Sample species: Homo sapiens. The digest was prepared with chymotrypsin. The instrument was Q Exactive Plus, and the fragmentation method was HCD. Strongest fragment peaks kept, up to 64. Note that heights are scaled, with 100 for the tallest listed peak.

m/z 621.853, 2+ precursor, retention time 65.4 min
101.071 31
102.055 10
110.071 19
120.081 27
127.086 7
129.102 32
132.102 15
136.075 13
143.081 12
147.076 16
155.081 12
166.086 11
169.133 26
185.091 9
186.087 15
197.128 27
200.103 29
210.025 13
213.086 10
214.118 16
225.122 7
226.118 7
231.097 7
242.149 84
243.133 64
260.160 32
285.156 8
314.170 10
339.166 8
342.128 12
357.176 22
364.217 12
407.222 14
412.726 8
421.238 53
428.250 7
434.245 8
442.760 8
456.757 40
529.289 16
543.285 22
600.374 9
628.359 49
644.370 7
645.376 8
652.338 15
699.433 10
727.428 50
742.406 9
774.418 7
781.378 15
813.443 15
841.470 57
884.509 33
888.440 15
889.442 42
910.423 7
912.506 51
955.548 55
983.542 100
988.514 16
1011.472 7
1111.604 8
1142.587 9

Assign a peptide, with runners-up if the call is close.
- MARAVVVNAAQL | very strong

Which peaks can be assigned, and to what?
b10+ 983.542, y2-H2O+ 242.149, y2-NH3+ 243.133, b8+ 841.470, a10+ 955.548, b8++ 421.238, b9+ 912.506, b7+ 727.428, b6+ 628.359, b9++ 456.757, a9+ 884.509, y2+ 260.160, immonium Q 101.071, internal AQ 200.103, internal VN 214.118, b5+ 529.289, y1+ 132.102, internal NA 186.087, internal AA 143.081, b7++ 364.217, a7+ 699.433, y3-NH3+ 314.170, b11+ 1111.604, internal VNA 285.156, b8-NH3++ 412.726

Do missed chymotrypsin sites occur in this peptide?
No missed cleavages.

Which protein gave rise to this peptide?
Mitochondrial 2-oxoglutarate/malate carrier protein (SLC25A11, Q02978), residues 188 to 199.

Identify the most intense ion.
At m/z 983.542: b10+, corresponding to the first 10 residues (MARAVVVNAA), charge 1+.